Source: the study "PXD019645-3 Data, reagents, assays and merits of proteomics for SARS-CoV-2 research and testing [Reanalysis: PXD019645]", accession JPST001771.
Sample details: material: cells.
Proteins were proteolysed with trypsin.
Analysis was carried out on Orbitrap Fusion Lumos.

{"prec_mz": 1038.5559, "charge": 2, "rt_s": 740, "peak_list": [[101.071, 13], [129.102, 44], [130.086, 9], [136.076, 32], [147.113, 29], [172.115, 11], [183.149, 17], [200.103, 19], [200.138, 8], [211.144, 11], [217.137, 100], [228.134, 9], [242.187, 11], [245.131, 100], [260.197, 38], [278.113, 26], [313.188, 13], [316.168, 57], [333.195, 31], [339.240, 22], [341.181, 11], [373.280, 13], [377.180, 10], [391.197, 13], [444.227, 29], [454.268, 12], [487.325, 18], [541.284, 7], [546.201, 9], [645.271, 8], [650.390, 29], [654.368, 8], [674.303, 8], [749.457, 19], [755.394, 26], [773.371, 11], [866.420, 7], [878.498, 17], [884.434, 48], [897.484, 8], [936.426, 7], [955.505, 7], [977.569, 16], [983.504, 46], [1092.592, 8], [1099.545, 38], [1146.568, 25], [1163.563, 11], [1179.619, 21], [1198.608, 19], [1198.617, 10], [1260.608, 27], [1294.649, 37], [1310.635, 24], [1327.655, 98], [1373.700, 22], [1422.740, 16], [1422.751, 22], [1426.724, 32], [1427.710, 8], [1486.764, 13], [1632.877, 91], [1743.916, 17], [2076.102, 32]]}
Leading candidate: MLAQPLKDSDVEVYNIIK (99%)
Mods: none; Mass error: -0.0 ppm; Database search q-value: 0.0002; Measured neutral mass: 2075.097 Da; Order taken from the database: M1-L2
Ions assigned: [(245.13, "b2"), (217.14, "a2"), (1327.66, "b12"), (1632.88, "y14"), (316.17, "b3"), (129.10, "y1-18"), (1099.55, "b10"), (260.20, "y2"), (1294.65, "y11"), (1426.72, "b13"), (136.08, "imm Y"), (2076.10, "p"), (444.23, "b4"), (147.11, "y1"), (650.39, "y5"), (278.11, "int YN"), (1310.64, "b12-17"), (1422.75, "y12"), (339.24, "int PLK"), (1179.62, "y10"), (749.46, "y6"), (200.10, "int AQ"), (487.33, "y4"), (183.15, "int PL-28"), (878.50, "y7"), (1743.92, "y15-17"), (977.57, "y8"), (313.19, "int LAQ"), (101.07, "imm Q"), (391.20, "int YNI"), (373.28, "y3"), (454.27, "int PLKD"), (242.19, "y2-18"), (211.14, "int PL"), (377.18, "int VYN"), (1198.62, "b11"), (130.09, "y1-17"), (228.13, "int NI"), (200.14, "int NI-28"), (1092.59, "y9"), (897.48, "b8"), (654.37, "b6"), (541.28, "b5")]